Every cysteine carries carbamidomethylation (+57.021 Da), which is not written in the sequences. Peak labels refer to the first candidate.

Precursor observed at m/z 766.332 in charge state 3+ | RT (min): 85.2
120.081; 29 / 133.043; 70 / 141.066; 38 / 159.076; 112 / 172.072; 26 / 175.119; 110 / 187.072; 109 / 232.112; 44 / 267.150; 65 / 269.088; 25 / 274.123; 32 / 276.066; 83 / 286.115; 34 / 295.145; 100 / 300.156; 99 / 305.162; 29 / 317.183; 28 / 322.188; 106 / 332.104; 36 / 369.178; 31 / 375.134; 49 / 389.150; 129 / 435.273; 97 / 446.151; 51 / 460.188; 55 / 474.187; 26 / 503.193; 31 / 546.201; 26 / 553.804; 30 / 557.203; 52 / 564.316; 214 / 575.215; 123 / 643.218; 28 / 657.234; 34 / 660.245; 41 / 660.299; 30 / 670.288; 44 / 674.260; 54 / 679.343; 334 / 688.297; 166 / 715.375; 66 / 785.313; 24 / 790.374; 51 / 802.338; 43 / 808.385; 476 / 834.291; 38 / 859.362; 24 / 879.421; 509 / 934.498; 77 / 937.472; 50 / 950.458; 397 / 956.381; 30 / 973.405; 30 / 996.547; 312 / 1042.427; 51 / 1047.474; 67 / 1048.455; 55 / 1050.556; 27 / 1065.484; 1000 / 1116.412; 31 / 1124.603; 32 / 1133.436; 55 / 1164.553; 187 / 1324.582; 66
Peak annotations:
* 1065.484 = y9
* 879.421 = y7
* 808.385 = y6
* 950.458 = y8
* 679.343 = y5
* 564.316 = y4
* 1164.553 = y10
* 688.297 = b6
* 389.150 = internal ICD
* 575.215 = b5
* 159.076 = a2
* 175.119 = y1
* 187.072 = b2
* 322.188 = y2
* 300.156 = b3
* 435.273 = y3
* 276.066 = internal CD
* 133.043 = imm C(cam)
* 1047.474 = y9-18
* 1324.582 = y11
* 1048.455 = y9-17
* 1133.436 = b10
* 460.188 = b4
* 557.203 = b5-18
* 790.374 = y6-18
* 375.134 = internal CVD
* 670.288 = b6-18
* 802.338 = b7
* 332.104 = internal GNC
* 286.115 = internal NGN
* 274.123 = internal IC
* 1116.412 = b10-17
* 503.193 = internal CDIN
* 973.405 = b9
* 660.299 = a6
* 956.381 = b9-17
* 120.081 = imm F
* 305.162 = y2-17
* 172.072 = internal NG
* 785.313 = b7-17
* 859.362 = b8
Plausible peptides:
#1 GEICDINGNCVDAAEDELFR (prob. 99%)
Modified residues: only the fixed ones
Molecular formula: C93H145N27O37S2
Monoisotopic mass: 2295.9736 Da
Intensity explained: 80%
Observed mass: 2295.974 Da

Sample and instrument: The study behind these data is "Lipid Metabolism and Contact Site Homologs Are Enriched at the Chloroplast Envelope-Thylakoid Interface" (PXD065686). Organism: Lathyrus oleraceus. Recorded for this sample: material: chloroplast membrane fraction; extract: sucrose gradient membrane fraction, in-gel tryptic digest. Proteolysis was carried out with trypsin. Measurements were performed with Orbitrap Eclipse as the instrument.